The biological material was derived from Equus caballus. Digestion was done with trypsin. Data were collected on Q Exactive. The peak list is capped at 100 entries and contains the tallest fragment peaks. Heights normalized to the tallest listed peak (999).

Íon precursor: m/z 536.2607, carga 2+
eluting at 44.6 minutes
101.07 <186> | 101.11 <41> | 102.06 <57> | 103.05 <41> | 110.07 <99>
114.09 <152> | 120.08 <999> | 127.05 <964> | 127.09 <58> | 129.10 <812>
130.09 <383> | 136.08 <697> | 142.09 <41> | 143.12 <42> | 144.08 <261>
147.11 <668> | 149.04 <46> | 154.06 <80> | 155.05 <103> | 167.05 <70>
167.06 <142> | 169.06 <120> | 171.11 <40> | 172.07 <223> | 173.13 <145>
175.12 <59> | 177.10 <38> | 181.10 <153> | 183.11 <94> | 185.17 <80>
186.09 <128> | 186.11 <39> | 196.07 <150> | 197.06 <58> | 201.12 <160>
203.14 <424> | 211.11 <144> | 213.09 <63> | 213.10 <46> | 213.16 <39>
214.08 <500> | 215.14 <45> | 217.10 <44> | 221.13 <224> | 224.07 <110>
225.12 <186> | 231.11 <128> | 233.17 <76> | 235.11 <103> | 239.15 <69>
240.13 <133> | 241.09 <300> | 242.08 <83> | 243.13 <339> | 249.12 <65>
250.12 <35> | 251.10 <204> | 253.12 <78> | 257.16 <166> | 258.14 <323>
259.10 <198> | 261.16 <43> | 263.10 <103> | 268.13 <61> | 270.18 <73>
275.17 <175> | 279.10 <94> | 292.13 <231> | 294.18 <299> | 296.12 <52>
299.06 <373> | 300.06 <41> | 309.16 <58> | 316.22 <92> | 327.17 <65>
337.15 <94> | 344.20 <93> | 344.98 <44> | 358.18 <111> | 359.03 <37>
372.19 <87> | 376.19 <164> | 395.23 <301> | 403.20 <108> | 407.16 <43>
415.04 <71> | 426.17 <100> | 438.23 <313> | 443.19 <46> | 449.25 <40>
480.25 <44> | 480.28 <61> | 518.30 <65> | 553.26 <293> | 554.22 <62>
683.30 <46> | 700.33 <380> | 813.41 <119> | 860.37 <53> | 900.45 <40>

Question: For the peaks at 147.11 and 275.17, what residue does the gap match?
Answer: A residue mass of 128.06, that of glutamine (Q), matches the observed gap of 128.06.

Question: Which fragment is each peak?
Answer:
m/z 147.11: y1 +K
m/z 275.17: y2 +Q
m/z 438.23: y3 +Y
m/z 553.26: y4 +D
m/z 700.33: y5 +F
m/z 813.41: y6 +L
m/z 900.45: y7 +S
m/z 172.07: b1 +[Carbamidomethyl]-N
m/z 259.10: b2 +S
m/z 372.19: b3 +L
m/z 129.10: y1-18
m/z 130.09: y1-17
m/z 257.16: y2-18
m/z 258.14: y2-17
m/z 268.13: y4-18^2+
m/z 683.30: y5-17
m/z 241.09: b2-18
m/z 242.08: b2-17
m/z 144.08: a1
m/z 231.11: a2
m/z 376.19: internal LFD
m/z 407.16: internal DYQ
m/z 426.17: internal FDY
m/z 554.22: internal FDYQ
m/z 101.07: immonium Q
m/z 101.11: immonium K
m/z 120.08: immonium F
m/z 136.08: immonium Y

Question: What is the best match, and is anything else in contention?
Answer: [Carbamidomethyl]-NSLFDYQK - 85%

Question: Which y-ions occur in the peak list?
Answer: y1, y2, y3, y4, y5, y6 and y7.

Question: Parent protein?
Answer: Fibrinogen alpha chain (FGA, A0A3Q2HTG2), residues 87 to 94.

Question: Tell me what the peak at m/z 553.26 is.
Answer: For m/z 553.26, the assignment is y4: the last 4 residues (DYQK), charge 1+.

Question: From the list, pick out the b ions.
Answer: b1, b2 and b3.